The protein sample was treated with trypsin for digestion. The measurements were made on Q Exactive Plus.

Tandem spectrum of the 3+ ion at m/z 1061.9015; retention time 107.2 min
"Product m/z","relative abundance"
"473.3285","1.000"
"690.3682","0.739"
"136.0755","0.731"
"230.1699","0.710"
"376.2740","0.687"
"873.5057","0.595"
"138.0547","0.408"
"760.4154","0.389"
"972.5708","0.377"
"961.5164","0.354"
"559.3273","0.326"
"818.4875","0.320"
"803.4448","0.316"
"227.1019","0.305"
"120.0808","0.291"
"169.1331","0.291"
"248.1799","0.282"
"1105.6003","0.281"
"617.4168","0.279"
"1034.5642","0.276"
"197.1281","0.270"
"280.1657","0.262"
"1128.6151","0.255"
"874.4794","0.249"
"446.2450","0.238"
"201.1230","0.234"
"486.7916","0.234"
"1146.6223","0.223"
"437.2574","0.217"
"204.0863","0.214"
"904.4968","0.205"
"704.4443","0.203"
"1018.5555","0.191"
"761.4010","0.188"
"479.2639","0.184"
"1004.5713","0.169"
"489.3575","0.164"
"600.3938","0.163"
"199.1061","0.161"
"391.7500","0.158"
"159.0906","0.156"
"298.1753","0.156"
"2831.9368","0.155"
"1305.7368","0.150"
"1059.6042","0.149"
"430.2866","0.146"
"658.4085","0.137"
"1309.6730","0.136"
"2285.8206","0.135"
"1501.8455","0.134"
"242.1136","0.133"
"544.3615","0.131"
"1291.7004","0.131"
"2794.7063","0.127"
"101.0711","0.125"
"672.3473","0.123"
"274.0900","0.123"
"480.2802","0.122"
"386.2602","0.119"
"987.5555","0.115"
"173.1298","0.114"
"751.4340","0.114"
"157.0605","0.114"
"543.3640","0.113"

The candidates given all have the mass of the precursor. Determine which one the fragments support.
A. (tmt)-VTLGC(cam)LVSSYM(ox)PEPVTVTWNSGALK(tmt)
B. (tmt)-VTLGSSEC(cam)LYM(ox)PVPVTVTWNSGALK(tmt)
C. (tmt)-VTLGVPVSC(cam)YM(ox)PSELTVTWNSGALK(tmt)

Pick A, (tmt)-VTLGC(cam)LVSSYM(ox)PEPVTVTWNSGALK(tmt). Matching the b and y ions to the spectrum gives 18 for A, 13 for B and 11 for C.

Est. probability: 85%
Lower-ranked matches: (tmt)-VTLGC(cam)LVSSYMP(ox)EPVTVTWNSGALK(tmt) (15%)
Peak identities for the leading candidate:
* 136.0755 = imm Y
* 230.1699 = intact tag
* 376.2740 = y1
* 873.5057 = b6
* 760.4154 = b5
* 972.5708 = b7
* 818.4875 = y6
* 1105.6003 = y8
* 617.4168 = y4
* 280.1657 = PVT-H2O internal
* 1128.6151 = b9-H2O
* 1146.6223 = b9
* 704.4443 = y5
* 1004.5713 = y7
* 489.3575 = y2
* 600.3938 = b4
* 159.0906 = imm W
* 298.1753 = PVT internal
* 1305.7368 = y10
* 1059.6042 = b8
* 430.2866 = b2
* 1501.8455 = y12
* 1291.7004 = b10-H2O
* 987.5555 = y7-NH3
* 751.4340 = y12^2+
* 543.3640 = b3